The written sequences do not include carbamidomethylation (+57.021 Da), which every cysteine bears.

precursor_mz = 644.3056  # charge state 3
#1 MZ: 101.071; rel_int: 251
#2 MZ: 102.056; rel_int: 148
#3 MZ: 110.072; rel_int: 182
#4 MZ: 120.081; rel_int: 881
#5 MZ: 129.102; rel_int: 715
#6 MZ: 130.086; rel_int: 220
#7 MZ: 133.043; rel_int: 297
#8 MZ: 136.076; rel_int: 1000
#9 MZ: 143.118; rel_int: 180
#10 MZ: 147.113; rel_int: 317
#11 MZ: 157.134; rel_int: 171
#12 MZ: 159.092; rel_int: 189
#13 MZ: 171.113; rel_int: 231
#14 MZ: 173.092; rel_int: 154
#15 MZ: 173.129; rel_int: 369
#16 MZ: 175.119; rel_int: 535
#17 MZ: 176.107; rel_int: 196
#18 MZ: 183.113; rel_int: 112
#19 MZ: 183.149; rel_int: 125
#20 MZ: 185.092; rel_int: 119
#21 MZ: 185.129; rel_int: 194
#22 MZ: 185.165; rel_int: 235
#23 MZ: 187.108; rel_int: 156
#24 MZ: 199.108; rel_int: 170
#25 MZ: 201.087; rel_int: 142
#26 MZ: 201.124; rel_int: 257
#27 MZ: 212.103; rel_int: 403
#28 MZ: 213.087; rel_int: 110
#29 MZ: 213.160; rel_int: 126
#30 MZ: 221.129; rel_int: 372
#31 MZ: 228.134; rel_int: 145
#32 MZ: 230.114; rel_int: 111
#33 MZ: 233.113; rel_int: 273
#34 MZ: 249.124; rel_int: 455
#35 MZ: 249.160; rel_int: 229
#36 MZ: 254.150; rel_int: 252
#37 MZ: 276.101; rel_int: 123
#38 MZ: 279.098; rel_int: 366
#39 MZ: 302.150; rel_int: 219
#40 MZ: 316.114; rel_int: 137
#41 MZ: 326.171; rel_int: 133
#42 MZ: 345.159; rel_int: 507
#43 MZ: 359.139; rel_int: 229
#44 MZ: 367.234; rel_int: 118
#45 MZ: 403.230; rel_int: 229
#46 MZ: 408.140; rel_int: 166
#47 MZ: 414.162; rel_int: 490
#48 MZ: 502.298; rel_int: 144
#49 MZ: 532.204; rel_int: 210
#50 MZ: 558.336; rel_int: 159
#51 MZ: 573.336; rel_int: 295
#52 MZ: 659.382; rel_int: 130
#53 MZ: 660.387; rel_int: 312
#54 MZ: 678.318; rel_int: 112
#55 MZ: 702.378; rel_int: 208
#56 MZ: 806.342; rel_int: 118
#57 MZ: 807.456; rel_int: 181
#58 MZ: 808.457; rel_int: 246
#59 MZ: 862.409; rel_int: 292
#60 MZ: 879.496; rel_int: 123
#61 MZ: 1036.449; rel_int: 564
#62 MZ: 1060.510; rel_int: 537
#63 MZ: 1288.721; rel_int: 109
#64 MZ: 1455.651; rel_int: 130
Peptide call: IACLPNSDPTCEAVLDR, almost certain
PTMs: only the fixed ones | Elemental formula: C79H131N23O29S2 | Monoisotopic mass: 1929.8924 Da | Intensity explained: 22% | Cleavages seen: 9 of 16 | Precursor neutral mass: 1929.895 Da
Fragment assignments: y1+ (175.119), y3+ (403.230), y4+ (502.298), y5+ (573.336), y6+ (702.378), y7+ (862.409), y9+ (1060.510), b2+ (185.129), b3+ (345.159), y13-H2O+ (1455.651), a2+ (157.134), E immonium (102.056), C(cam) immonium (133.043)

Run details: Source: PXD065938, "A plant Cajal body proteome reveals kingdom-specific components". Origin (species): Nicotiana benthamiana. Sample details: material: leaf; extract: streptavidin-enriched biotinylated proteins; treatment: biotin labelling; method: Q Exactive HF, top7; pooled peak list. Enzyme used for proteolysis: trypsin. Fragment m/z values are singly charged equivalents where a charge could be assigned, and as recorded otherwise.